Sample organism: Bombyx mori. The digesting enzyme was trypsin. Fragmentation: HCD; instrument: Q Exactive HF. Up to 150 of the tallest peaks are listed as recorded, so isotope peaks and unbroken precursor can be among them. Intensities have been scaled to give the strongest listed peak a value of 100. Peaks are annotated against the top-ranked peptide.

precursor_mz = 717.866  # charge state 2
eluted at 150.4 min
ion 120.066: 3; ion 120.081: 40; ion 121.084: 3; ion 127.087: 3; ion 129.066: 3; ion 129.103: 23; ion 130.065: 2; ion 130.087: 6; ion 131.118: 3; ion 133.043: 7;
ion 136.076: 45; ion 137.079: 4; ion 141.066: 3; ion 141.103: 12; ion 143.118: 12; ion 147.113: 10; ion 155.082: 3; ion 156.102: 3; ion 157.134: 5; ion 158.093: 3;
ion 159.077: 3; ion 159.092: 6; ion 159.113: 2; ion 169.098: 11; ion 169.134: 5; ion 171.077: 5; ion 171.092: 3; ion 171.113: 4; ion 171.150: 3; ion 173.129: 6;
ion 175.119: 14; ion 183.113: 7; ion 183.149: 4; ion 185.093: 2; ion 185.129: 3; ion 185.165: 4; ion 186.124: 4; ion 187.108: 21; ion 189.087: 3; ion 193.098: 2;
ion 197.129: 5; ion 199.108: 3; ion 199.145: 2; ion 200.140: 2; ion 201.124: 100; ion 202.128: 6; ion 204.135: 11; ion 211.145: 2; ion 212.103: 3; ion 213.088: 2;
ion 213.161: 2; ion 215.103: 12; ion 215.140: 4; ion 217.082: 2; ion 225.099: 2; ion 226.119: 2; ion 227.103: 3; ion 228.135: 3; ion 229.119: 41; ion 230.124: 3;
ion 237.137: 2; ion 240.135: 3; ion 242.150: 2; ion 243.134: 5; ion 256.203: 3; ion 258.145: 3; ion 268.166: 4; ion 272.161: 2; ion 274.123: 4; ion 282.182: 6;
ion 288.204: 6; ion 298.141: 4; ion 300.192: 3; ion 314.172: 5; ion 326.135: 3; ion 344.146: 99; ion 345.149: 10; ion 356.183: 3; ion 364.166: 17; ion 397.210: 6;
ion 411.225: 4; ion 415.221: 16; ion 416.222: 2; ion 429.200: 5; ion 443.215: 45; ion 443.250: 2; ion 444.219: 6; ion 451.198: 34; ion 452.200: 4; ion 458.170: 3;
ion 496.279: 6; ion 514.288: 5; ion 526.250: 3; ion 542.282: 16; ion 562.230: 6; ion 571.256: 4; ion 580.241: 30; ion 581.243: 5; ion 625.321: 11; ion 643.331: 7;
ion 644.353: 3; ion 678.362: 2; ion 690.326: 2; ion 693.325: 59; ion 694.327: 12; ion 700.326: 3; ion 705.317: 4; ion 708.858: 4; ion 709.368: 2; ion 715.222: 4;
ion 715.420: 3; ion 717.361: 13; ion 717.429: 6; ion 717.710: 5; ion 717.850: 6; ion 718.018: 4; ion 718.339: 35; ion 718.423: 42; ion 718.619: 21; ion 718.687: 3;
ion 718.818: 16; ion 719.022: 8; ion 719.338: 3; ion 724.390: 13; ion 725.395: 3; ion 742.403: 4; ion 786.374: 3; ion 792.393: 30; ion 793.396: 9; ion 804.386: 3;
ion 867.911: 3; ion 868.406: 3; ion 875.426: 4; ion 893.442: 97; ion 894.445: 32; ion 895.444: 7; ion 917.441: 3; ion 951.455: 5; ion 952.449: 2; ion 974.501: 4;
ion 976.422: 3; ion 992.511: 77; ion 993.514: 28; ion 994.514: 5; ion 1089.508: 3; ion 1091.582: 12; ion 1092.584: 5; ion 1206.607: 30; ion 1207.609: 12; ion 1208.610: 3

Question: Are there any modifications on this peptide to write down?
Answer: Yes, as follows: carbamidomethylation on C11.

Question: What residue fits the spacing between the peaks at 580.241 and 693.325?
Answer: A difference of 113.084 is observed; it matches leucine or isoleucine (L/I), residue mass 113.084.

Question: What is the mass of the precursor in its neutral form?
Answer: 1433.717 Da, where the mass equals 2 times (m/z − 1.00728).

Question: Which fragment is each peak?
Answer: 147.11 y1, 204.14 y2, 364.17 y3, 451.20 y4, 580.24 y5, 693.33 y6, 792.39 y7, 893.44 y8, 992.51 y9, 1091.58 y10, 1206.61 y11, 229.12 b2, 344.15 b3, 443.22 b4, 542.28 b5, 643.33 b6, 742.40 b7, 129.10 y1-H2O, 130.09 y1-NH3, 186.12 y2-H2O, 187.11 y2-NH3, 562.23 y5-H2O, 875.43 y8-H2O, 974.50 y9-H2O, 326.14 b3-H2O, 625.32 b6-H2O, 724.39 b7-H2O, 201.12 a2, 415.22 a4, 514.29 a5, 708.86 parent-H2O^2+, 171.15 VV-CO internal, 185.17 VI-CO internal, 189.09 ES-CO internal, 199.15 VV internal, 213.16 VI internal, 215.10 DV internal, 215.14 IE-CO internal, 217.08 ES internal, 243.13 IE internal, 282.18 VVT-H2O internal, 300.19 VVT internal, 314.17 DVV internal, 443.25 TVIE internal, 133.04 Imm-C(cam), 202.13 a2 13C, 230.12 b2 13C, 345.15 b3 13C, 416.22 a4 13C, 444.22 b4 13C, 452.20 y4 13C, 581.24 y5 13C, 694.33 y6 13C, 725.40 b7-H2O 13C, 793.40 y7 13C, 894.45 y8 13C, 895.44 y8 13C2, 993.51 y9 13C, 994.51 y9 13C2, 1092.58 y10 13C, 1207.61 y11 13C, 1208.61 y11 13C2

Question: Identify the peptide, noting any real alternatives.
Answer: DIDVVTVIESC(cam)GK
ID confidence: 99%

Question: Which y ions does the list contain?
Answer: y1, y2, y3, y4, y5, y6, y7, y8, y9, y10 and y11.

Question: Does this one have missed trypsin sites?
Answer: Missed cleavages: none.